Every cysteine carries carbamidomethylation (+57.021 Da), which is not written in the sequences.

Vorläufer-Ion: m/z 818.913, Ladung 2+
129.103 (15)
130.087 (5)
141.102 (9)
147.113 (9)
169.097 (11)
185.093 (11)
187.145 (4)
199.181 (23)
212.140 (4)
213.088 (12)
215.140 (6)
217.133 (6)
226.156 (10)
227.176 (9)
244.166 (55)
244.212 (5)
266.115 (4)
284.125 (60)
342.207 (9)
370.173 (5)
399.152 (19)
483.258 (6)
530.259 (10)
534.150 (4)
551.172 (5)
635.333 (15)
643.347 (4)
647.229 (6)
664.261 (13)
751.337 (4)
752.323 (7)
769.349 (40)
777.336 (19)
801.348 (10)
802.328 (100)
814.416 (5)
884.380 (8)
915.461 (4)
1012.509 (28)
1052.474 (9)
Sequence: ILDPADPTGNLGGGDPK
Certainty: 0.99
Modifications: none; Molecular formula: C70H113N19O26; Protein match: 2'-5'-oligoadenylate synthase 1 (OAS1, P00973); Location: 298-314; Observed mass: 1635.811 Da; Residues the ladder does not order: P4-D6, G9-N10, G12-D15
Matched peaks: int DPA (284.125), y2+ (244.166), y11+ (1012.509), a2+ (199.181), int DPAD (399.152), y1-H2O+ (129.103), y6+ (530.259), y2-H2O+ (226.156), y1+ (147.113), b2+ (227.176), b3+ (342.207), int PTGNL (483.258), int PTGN (370.173), y9+ (814.416), y1-NH3+ (130.087), y7+ (643.347), y10+ (915.461)

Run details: Origin (species): Homo sapiens. The sample: material: primary macrophages; treatment: influenza A virus infection (H3N2 Udorn); time: 6 h; extract: phosphopeptide enrichment (iron affinity); method: Q Exactive positive DDA top10 HCD, 110 min gradient. Fragmentation by HCD.